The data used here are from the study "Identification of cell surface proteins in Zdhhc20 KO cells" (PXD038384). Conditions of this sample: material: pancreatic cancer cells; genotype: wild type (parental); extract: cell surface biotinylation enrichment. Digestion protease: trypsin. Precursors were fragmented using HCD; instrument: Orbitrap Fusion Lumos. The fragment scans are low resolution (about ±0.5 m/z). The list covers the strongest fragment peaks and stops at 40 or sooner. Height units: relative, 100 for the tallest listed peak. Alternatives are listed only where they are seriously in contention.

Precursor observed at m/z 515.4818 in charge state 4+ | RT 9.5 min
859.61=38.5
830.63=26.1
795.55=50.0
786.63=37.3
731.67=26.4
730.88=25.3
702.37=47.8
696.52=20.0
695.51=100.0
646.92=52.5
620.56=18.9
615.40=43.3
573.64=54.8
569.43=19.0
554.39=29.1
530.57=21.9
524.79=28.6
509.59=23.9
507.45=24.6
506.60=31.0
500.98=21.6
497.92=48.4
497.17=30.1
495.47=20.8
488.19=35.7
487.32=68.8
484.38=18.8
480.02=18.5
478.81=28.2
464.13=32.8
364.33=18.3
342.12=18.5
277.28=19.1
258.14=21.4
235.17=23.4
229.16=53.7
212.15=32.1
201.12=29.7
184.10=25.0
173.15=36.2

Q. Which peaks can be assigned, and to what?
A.
- 695.51: y12++
- 487.32: y4
- 573.64: b11++ or y16+++
- 229.16: b2
- 646.92: y11++
- 795.55: y14++
- 859.61: y16++
- 464.13: y12+++
- 201.12: a2
- 554.39: y15+++
- 730.88: y13++
- 530.57: y14+++
- 258.14: y2-H2O
- 569.43: y10-H2O++
- 342.12: b3
- 364.33: y6++

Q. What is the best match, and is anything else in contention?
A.
- NNLGAEAPHQNGECHPNEK (almost certain, 99%)

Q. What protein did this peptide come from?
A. Heat shock protein 105 kDa (Hsph1, Q61699), residues 832 to 850.

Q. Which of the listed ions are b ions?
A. b2 and b3.